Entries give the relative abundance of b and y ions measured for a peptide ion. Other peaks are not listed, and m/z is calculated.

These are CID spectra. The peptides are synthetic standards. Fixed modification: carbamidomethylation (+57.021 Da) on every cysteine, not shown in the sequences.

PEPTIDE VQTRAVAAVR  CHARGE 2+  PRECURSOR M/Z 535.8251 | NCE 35
175.119 34 y1
228.134 11 b2
258.169 3 y5^2
274.187 5 y2
278.664 2 b5^2
328.198 7 b6^2
329.182 3 b3
345.224 10 y3
363.716 8 b7^2
371.738 4 y7^2
399.235 10 b8^2
416.262 27 y4
422.262 38 y8^2
448.769 2 b9^2
485.283 19 b4
486.291 12 y9^2
515.330 26 y5
556.320 5 b5
586.367 49 y6
655.389 16 b6
726.426 33 b7
797.463 73 b8
843.516 2 y8
896.531 100 b9

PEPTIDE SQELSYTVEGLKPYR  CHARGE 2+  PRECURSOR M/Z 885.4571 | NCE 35
338.182 2 y2
345.140 17 b3
431.743 2 y7^2
435.235 92 y3
458.225 8 b4
481.277 2 y8^2
531.801 3 y9^2
545.257 7 b5
563.330 63 y4
613.332 5 y10^2
656.848 24 y11^2
676.414 12 y5
708.320 6 b6
713.390 35 y12^2
716.870 3 b13^2
733.436 97 y6
777.912 35 y13^2
798.401 3 b14^2
809.368 6 b7
841.941 8 y14^2
862.478 85 y7
908.436 2 b8
961.547 50 y8
1037.479 7 b9
1062.594 100 y9
1094.500 6 b10
1207.584 19 b11
1225.658 59 y10
1312.690 88 y11
1335.679 5 b12
1425.774 17 y12
1554.816 15 y13
1595.795 5 b14

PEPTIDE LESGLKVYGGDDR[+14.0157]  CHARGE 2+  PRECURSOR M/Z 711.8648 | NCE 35
243.134 4 b2
304.162 35 y2
330.166 4 b3
387.187 5 b4
398.185 4 y7^2
419.188 1 y3
445.753 3 b8^2
462.233 8 y8^2
474.263 1 b9^2
476.210 8 y4
500.271 14 b5
502.774 2 b10^2
518.775 27 y9^2
533.231 31 y5
547.285 9 y10^2
560.288 5 b11^2
590.801 100 y11^2
617.801 2 b12^2
628.366 11 b6
655.323 41 y12^2
696.295 80 y6
727.435 22 b7
795.363 72 y7
890.498 12 b8
923.458 33 y8
947.520 3 b9
1004.541 2 b10
1036.542 3 y9
1093.564 4 y10
1119.568 40 b11
1180.596 8 y11
1234.595 22 b12
1309.638 1 y12

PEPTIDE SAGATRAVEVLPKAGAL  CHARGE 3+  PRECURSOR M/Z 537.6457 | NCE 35
278.676 6 y6^2
335.218 4 y7^2
357.698 3 b8^2
384.753 1 y8^2
422.220 5 b9^2
449.274 4 y9^2
459.293 4 y5
471.754 48 b10^2
498.808 5 y10^2
528.296 30 b11^2
556.345 100 y6
576.822 2 b12^2
612.377 3 y12^2
615.321 4 b7
640.870 5 b13^2
662.901 8 y13^2
669.429 9 y7
676.388 2 b14^2
698.420 2 y14^2
704.899 4 b15^2
714.389 4 b8
726.930 36 y15^2
740.418 18 b16^2
768.498 4 y8
843.432 5 b9
897.540 3 y9
942.500 11 b10
1055.584 3 b11

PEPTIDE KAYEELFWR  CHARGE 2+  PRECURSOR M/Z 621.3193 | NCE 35
175.119 1 y1
200.139 4 b2
311.179 2 y4^2
361.198 13 y2
363.203 4 b3
492.245 7 b4
508.267 28 y3
521.753 2 y7^2
734.372 11 b6
750.393 48 y5
879.436 43 y6
881.440 12 b7
1042.499 98 y7
1067.520 8 b8
1113.536 100 y8

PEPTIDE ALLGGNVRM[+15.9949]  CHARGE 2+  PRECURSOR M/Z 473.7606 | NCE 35
185.128 14 b2
298.213 14 b3
322.154 10 y2
355.234 5 b4
381.700 100 y7^2
421.223 5 y3
592.287 14 y5
649.309 52 y6
762.393 29 y7
781.468 5 b8

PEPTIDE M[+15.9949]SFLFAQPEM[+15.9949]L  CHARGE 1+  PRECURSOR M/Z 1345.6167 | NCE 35
408.180 2 y3
495.227 5 b4
505.233 44 y4
633.291 20 y5
642.296 9 b5
704.328 15 y6
713.333 14 b6
841.391 100 b7
851.397 15 y7
938.444 2 b8
964.481 13 y8
1067.487 12 b9
1111.549 13 y9
1198.581 2 y10
1214.522 36 b10

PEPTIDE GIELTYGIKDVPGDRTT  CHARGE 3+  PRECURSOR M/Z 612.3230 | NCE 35
300.155 1 b3
323.661 46 y6^2
373.196 2 y7^2
413.239 1 b4
492.241 2 y4
494.757 4 y9^2
514.287 4 b5
545.793 9 b10^2
549.263 12 y5
551.299 2 y10^2
579.809 5 y11^2
595.327 26 b11^2
643.853 6 b12^2
646.315 100 y6
661.341 8 y12^2
677.350 5 b6
711.865 10 y13^2
768.407 11 y14^2
832.928 27 y15^2
847.456 3 b8
858.452 2 b16^2
860.411 2 y8
1090.578 13 b10
1189.646 16 b11

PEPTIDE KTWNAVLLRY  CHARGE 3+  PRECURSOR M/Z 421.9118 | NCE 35
182.081 15 y1
226.137 2 y3^2
282.679 21 y4^2
301.158 18 b5^2
332.213 9 y5^2
338.182 4 y2
350.692 86 b6^2
367.732 2 y6^2
407.235 47 b7^2
416.229 10 b3
451.266 34 y3
463.777 4 b8^2
530.272 7 b4
541.827 55 b9^2
564.350 100 y4
568.317 4 y9^2
601.309 40 b5
663.419 15 y5
700.378 15 b6
813.462 2 b7